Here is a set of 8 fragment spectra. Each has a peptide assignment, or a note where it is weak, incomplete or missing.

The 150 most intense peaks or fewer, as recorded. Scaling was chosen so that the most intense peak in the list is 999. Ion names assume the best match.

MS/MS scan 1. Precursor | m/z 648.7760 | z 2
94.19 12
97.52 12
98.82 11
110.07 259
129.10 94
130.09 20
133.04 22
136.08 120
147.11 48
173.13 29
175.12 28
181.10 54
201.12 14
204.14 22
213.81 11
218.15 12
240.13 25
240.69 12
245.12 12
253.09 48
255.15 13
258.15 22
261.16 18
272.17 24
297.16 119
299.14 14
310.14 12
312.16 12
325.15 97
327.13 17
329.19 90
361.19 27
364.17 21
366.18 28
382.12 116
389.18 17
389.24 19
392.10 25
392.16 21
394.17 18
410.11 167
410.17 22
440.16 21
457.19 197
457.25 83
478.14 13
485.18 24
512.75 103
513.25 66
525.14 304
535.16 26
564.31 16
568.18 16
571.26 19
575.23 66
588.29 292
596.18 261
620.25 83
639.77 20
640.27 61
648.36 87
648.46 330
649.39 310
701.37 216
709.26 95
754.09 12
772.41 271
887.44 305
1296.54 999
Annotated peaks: y1 +R 175.12; y2 +P 272.17; y3 +G 329.19; y4 +Q 457.25; y5 +M 588.29; y6 +I 701.37; y7 +A 772.41; y8 +D 887.44; y9++ +H 512.75; b3 +C[Pyro-carbamidomethyl]EH 410.11; b4 +D 525.14; b5 +A 596.18; b6 +I 709.26; y2-NH3 255.15; y5-NH3 571.26; b3-H2O 392.10; a3 382.12; a5 568.18; p-H2O++ 639.77; p-NH3++ 640.27; p 1296.54; int. HD 253.09; imm H 110.07
Assignment: C[Pyro-carbamidomethyl]EHDAIMQGPR (75%) / another sequence or form (25%)

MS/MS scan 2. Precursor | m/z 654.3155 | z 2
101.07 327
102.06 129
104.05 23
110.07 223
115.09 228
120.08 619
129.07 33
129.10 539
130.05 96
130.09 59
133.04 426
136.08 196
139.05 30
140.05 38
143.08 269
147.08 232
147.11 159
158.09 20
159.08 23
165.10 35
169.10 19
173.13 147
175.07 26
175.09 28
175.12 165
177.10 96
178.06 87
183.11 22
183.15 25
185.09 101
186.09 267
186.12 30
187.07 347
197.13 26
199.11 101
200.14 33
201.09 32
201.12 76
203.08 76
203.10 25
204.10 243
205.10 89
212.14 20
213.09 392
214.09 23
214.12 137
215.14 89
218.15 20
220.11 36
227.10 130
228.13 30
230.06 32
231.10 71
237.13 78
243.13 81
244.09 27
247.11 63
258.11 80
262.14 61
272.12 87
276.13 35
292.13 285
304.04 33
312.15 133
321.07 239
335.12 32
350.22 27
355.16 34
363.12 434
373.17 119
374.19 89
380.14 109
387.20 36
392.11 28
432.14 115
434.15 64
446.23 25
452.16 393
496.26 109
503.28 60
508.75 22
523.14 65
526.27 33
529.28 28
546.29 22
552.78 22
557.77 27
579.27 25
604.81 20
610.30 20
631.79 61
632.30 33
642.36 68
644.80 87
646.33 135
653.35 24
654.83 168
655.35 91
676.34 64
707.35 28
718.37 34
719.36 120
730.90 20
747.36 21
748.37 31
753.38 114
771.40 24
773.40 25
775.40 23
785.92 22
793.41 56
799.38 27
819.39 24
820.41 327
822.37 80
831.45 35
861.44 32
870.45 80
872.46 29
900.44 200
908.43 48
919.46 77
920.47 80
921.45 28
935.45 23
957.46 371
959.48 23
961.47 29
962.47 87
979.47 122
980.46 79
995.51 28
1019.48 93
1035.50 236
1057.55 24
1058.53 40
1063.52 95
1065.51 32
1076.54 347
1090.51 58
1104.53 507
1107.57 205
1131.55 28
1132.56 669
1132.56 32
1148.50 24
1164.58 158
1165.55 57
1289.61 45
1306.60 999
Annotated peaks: y2 +QG 204.10; y7 822.37; y8 +L 935.45; y10 +ET 1165.55; b2 +AA 143.08; b3 +E 272.12; b4 +T 373.17; b6 +LR 642.36; b7 +E 771.40; b8 +E 900.44; b9 +G 957.46; b10 +F 1104.53; b10++ 552.78; y2-H2O 186.09; y2-NH3 187.07; y9-NH3 1019.48; b4-H2O 355.16; b7-H2O 753.38; a2 115.09; a10 1076.54; imm Q 101.07; imm E 102.06; imm F 120.08
Assignment: AAETLREEGFQG (99%)

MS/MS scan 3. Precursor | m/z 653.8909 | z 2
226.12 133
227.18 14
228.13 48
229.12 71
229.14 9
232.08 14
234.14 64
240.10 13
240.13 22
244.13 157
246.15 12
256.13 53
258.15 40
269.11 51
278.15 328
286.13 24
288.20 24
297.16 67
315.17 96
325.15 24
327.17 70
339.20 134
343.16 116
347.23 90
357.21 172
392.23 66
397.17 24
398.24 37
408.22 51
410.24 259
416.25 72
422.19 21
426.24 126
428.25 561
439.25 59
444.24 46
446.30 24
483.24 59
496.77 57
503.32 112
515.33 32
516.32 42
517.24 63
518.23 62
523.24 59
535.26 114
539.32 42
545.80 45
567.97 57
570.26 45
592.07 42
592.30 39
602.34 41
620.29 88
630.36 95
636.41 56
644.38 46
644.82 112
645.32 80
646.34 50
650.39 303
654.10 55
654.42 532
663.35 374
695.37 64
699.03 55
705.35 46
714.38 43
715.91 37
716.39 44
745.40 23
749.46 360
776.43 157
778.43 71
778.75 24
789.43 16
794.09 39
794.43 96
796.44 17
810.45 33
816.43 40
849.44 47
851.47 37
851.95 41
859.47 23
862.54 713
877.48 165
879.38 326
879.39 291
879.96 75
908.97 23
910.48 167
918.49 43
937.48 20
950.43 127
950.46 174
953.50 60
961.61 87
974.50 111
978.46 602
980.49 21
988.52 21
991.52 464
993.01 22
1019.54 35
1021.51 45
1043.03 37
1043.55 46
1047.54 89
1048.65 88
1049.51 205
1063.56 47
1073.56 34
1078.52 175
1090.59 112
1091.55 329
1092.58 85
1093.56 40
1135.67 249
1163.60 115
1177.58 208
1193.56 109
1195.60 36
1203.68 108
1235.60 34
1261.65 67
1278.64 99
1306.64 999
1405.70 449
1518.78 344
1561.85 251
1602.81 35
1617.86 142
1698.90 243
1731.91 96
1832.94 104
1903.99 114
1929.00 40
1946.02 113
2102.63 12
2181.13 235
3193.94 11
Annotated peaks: y2 +SK 234.14; y3 +I 347.23; y4 +V 446.30; y5 +G 503.32; y6 +F 650.39; y7 +V 749.46; y8 +L 862.54; y9 +V 961.61; y10 +S 1048.65; y11 +S 1135.67; b3 +GLS 258.15; b5 +SV 444.24; b3-H2O 240.13; b4-H2O 327.17; b5-H2O 426.24; b6-H2O 539.32; a5 416.25; p-H2O++ 644.38
Assignment: GLSSVLVFGVISK at M+1 (90%)

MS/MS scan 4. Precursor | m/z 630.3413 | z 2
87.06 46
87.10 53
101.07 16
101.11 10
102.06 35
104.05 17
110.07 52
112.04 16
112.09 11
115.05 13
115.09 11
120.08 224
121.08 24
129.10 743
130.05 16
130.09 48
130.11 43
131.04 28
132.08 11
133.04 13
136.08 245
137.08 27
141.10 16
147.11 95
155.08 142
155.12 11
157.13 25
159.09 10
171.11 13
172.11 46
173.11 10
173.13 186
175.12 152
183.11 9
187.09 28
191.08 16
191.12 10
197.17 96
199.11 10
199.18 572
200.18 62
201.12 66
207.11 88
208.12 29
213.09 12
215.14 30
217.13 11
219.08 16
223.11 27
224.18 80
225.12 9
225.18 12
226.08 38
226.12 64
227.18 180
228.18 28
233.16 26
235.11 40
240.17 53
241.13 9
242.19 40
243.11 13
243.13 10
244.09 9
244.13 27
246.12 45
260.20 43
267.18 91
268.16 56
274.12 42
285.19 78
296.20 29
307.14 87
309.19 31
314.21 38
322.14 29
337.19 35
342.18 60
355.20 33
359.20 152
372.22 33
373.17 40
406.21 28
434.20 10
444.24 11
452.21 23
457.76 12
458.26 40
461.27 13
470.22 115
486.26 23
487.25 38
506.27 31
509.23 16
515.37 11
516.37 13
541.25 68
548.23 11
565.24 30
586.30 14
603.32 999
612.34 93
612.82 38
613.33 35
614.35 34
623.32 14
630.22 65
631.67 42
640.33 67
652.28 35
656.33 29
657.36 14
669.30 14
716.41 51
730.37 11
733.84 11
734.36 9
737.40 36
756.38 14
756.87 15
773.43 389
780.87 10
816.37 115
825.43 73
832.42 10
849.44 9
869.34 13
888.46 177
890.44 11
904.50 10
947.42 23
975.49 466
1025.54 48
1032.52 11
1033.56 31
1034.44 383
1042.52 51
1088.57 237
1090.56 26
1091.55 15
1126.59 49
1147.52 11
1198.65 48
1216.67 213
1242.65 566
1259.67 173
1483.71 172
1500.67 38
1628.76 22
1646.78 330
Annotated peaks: y1 +R 175.12; y3 +PS 359.20; y4 +F 506.27; y5 +P 603.32; y6 +L 716.41; y7 +G 773.43; y8 +D 888.46; y9 +S 975.49; y10 +L 1088.57; b1 +[Carbamyl]-K 172.11; b2 +L 285.19; b3 +S 372.22; b4 +D 487.25; b6 +GL 657.36; y3-NH3 342.18; y5-NH3 586.30; b2-H2O 267.18; b2-NH3 268.16; b3-NH3 355.20; b6-NH3 640.33; p 1259.67; int. LSDG 373.17; imm K 101.11; imm R-NH3 112.09; imm F 120.08; imm F M+1 121.08
Assignment: [Carbamyl]-KLSDGLPFPSR (90%)

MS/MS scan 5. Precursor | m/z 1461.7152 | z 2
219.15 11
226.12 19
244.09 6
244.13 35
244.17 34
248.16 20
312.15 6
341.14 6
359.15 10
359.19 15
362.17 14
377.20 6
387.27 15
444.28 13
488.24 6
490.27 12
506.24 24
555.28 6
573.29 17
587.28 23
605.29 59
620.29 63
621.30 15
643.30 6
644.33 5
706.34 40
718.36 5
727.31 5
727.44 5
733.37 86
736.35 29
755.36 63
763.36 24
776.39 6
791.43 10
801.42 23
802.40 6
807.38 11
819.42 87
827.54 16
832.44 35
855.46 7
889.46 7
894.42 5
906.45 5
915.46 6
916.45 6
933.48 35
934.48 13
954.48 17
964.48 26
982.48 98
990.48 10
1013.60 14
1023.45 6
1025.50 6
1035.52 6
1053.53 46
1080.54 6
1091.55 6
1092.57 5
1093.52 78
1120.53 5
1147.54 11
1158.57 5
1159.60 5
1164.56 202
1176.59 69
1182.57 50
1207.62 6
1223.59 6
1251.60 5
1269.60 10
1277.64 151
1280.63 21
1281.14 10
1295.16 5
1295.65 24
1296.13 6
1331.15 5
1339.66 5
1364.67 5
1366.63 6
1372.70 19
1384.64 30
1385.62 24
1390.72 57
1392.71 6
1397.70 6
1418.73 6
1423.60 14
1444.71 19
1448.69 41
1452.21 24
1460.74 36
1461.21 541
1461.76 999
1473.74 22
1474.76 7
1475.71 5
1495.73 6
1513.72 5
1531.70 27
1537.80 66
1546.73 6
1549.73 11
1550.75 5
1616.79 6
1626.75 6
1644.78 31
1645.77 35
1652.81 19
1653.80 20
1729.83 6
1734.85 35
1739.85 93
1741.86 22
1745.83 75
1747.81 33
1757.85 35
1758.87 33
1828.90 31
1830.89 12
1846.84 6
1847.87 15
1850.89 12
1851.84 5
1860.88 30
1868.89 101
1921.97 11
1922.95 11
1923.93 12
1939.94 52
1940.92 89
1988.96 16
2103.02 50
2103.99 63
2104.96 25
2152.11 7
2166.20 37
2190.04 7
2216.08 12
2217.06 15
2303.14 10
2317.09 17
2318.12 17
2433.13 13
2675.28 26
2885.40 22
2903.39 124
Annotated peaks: y2 +TK 248.16; y3 +E 377.20; y4 +E 506.24; y5 +N 620.29; y6 +L 733.37; y7 +V 832.44; y8 +T 933.48; y9 +C[Carbamidomethyl] 1093.52; y10 +A 1164.56; y11 +I 1277.64; y12 +I 1390.72; y13 +F 1537.80; y14 +D 1652.81; y15 +S 1739.85; y16 +E 1868.89; y17 +A 1939.94; y18 +Y 2103.02; y19 +L 2216.08; y20 +T 2317.09; y22++ +KD 1280.63; y23 +D 2675.28; b3 +FVD 362.17; b4 +K 490.27; b5 +D 605.29; b6 +T 706.34; b7 +L 819.42; b8 +Y 982.48; b9 +A 1053.53; b10 +E 1182.57; b11 +S 1269.60; b12 +D 1384.64; b13 +F 1531.70; b14 +I 1644.78; b15 +I 1757.85; b16 +A 1828.90; y3-H2O 359.19; y4-H2O 488.24; y10-NH3 1147.54; y12-H2O 1372.70; y16-H2O 1850.89; y16-NH3 1851.84; b5-H2O 587.28; b7-H2O 801.42; b7-NH3 802.40; b8-H2O 964.48; b9-H2O 1035.52; b11-H2O 1251.60; b12-H2O 1366.63; b14-H2O 1626.75; b16-NH3++ 906.45; a2 219.15; a7 791.43; a14 1616.79; p-H2O++ 1452.21; p++ 1461.21; int. NE 244.09; int. DK 244.13; int. DKD 359.15; b14 M+1 1645.77; y19 M+1 2217.06
Assignment: FVDKDTLYAESDFIIAC[Carbamidomethyl]TVLNEETK at M+1 (99%)

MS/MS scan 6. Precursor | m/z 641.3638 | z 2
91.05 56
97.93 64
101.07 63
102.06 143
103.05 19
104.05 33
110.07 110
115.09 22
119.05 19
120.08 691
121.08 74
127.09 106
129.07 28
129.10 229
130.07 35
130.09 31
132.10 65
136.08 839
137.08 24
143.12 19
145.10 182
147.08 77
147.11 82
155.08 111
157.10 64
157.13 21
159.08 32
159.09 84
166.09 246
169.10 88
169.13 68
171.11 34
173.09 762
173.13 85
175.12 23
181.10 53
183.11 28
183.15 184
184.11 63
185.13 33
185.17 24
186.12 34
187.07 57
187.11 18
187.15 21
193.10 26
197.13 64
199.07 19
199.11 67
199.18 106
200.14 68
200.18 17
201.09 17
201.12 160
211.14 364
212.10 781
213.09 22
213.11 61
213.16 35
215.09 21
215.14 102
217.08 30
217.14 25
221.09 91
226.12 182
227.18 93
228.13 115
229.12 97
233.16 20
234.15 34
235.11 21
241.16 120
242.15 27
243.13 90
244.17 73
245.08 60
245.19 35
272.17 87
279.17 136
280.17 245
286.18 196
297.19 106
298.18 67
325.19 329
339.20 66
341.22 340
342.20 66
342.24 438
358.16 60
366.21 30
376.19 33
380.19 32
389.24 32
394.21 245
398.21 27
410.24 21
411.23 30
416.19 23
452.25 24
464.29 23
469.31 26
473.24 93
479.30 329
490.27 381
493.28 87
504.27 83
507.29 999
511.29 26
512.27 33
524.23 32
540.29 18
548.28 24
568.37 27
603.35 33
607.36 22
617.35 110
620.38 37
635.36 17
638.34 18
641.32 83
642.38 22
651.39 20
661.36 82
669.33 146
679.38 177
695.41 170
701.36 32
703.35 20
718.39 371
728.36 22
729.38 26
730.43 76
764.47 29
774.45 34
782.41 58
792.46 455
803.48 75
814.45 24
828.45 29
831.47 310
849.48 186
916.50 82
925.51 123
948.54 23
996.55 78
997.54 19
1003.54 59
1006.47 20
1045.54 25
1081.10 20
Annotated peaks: y1 +F 166.09; y2 +I 279.17; y4 +PN 490.27; y5 +L 603.35; y8 +GPA 828.45; y10 +PA 996.55; b2 +TA 173.09; b3 +I 286.18; b6 +PAG 511.29; b8 +PA 679.38; b9 +L 792.46; b11 +PN 1003.54; y3-NH3 376.19; y4-NH3 473.24; b2-H2O 155.08; b6-H2O 493.28; b8-H2O 661.36; b9-H2O 774.45; a2 145.10; a8 651.39; a9 764.47; int. PAG 226.12; int. LPN 325.19; int. IPAG 339.20; int. PAGPA 394.21; int. PAGPAL 507.29; imm F 120.08; imm F M+1 121.08
Assignment: TAIPAGPALPNIF (99%)

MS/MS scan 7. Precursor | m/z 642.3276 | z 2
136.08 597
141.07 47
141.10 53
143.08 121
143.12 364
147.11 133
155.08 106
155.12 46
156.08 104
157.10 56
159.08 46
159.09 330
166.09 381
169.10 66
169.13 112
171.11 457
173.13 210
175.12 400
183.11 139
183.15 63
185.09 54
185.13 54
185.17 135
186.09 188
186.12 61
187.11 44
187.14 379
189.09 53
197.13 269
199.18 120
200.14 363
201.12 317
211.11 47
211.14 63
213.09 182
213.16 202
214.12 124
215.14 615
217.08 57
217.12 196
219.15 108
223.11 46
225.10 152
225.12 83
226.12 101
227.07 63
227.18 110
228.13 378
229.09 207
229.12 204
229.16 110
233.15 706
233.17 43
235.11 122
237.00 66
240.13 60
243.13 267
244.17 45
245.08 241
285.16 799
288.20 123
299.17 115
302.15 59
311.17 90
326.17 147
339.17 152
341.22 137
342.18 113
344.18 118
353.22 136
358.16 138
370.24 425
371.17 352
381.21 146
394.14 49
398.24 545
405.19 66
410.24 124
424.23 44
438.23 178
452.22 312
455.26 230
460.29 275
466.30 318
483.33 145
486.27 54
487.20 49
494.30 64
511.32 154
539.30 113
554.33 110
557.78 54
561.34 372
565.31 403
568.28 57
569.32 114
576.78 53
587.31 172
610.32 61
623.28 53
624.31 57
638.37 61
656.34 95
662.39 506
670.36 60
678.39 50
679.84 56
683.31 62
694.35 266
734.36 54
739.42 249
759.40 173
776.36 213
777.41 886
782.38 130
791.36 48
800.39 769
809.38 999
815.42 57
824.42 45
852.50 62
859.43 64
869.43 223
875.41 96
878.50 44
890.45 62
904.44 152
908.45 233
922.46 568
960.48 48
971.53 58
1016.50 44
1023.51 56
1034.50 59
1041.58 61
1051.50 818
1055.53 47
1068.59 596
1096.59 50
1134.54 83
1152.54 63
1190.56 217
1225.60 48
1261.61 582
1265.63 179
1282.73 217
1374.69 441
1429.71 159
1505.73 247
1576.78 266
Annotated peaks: y2 +TL 233.15; b2 +HS 225.10; b4 +NI 452.22; b5 +L 565.31; b6 +E 694.35; b7 +D 809.38; b7++ 405.19; b8 +L 922.46; b9 +E 1051.50; b10 +T 1152.54; b10++ 576.78; y2-H2O 215.14; y3-H2O 344.18; b6-NH3++ 339.17; b7-H2O 791.36; b10-H2O 1134.54; a4 424.23; a9 1023.51; int. NIL 341.22; int. LED 358.16; int. EDLE 487.20
Assignment: HSNILEDLETL (99%)

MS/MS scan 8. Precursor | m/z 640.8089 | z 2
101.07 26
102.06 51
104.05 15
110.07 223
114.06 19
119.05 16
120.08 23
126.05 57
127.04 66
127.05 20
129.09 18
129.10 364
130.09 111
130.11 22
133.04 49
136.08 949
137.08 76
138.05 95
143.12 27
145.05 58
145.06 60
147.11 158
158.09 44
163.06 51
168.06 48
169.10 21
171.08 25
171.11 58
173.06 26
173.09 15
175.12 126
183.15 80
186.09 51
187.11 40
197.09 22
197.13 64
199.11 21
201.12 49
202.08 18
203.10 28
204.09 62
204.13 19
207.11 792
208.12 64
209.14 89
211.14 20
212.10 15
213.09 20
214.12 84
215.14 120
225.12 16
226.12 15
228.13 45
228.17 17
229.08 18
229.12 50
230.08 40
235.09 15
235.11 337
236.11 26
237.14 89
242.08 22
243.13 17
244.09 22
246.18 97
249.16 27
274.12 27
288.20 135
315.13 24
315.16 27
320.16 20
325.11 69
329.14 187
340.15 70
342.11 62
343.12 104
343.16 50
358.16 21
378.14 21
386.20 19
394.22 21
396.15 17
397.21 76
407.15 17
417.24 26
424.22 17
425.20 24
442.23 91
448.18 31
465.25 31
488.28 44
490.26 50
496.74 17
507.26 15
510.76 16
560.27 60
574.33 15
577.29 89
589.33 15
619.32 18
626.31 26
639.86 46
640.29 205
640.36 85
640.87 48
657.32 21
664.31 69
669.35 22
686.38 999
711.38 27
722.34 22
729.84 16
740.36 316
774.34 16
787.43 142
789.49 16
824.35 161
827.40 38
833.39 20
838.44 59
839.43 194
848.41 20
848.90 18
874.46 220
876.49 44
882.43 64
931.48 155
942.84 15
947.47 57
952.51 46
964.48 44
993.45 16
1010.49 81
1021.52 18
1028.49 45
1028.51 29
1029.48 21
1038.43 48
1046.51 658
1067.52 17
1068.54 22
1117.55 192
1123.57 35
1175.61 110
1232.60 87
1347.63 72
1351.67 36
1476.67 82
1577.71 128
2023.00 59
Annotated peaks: y1 +R 175.12; y2 +L 288.20; y3 +E 417.24; y4 +A 488.28; y5 +T 589.33; y6 +P 686.38; y7 +T 787.43; y7++ 394.22; y8 +S 874.46; y9 +G 931.48; y10 +N[Deamidated] 1046.51; y11 +A 1117.55; b2 +YA 235.11; b4 +N[Deamidated]G 407.15; y1-NH3 158.09; y10-H2O 1028.51; y10-NH3 1029.48; a2 207.11; int. GS-H2O 127.05; int. GS 145.06; int. TP-CO 171.11; int. N[Deamidated]G 173.06; int. TA 173.09; int. TP 199.11; int. EL-CO 215.14; int. EL-H2O 225.12; int. EL 243.13; int. AN[Deamidated]G 244.09; int. GSTP 343.16; imm E 102.06; imm Y 136.08; imm Y M+1 137.08; a2 M+1 208.12; b2 M+1 236.11
Assignment: YAN[Deamidated]GSTPTAELR (99%)

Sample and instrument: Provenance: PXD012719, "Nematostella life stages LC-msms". In terms of species, the sample is from Nematostella vectensis. The proteins had been digested by trypsin. Instrument: Q Exactive. Charge deconvolution was applied to those fragments whose charge was readable.